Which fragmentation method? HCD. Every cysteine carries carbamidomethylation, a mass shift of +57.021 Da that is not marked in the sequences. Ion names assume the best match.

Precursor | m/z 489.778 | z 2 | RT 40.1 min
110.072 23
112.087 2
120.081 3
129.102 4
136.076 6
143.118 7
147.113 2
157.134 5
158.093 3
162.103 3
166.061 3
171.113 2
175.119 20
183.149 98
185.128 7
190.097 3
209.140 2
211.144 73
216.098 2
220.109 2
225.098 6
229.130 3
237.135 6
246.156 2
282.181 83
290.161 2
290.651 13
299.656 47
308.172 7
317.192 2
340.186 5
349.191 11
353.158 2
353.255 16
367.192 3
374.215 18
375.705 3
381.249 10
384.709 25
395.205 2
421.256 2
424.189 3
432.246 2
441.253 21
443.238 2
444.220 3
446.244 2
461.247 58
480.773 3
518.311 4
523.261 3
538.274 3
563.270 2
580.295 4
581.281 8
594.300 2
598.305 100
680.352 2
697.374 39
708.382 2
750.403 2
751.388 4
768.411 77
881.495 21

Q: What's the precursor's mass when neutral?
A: Using (m/z − 1.00728) × 2, the mass is 977.541 Da.

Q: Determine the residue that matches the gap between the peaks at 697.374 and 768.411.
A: Peak-to-peak difference 71.037; matches alanine (A), residue mass 71.037.

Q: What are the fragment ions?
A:
mz,ion
175.119,y1
246.156,y2
317.192,y3
374.215,y4
461.247,y5
598.305,y6
299.656,y6(2+)
697.374,y7
349.191,y7(2+)
768.411,y8
384.709,y8(2+)
881.495,y9
441.253,y9(2+)
211.144,b2
282.181,b3
381.249,b4
518.311,b5
158.093,y1-NH3
229.130,y2-NH3
443.238,y5-H2O
444.220,y5-NH3
580.295,y6-H2O
581.281,y6-NH3
290.651,y6-H2O(2+)
680.352,y7-NH3
340.186,y7-H2O(2+)
750.403,y8-H2O
751.388,y8-NH3
375.705,y8-H2O(2+)
432.246,y9-H2O(2+)
183.149,a2
353.255,a4
480.773,parent-H2O(2+)
143.118,internal AV-CO
157.134,internal LA-CO
171.113,internal AV
185.128,internal LA
209.140,internal VH-CO
216.098,internal SGA
225.098,internal HS
237.135,internal VH
308.172,internal AVH
353.158,internal HSGA
395.205,internal AVHS
421.256,internal LAVH
110.072,imm. H
112.087,imm. R-NH3

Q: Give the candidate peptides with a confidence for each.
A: PLAVHSGAAR (prob. 99%)

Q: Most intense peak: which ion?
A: m/z 598.305: y6, the last 6 residues (HSGAAR), charge 1+.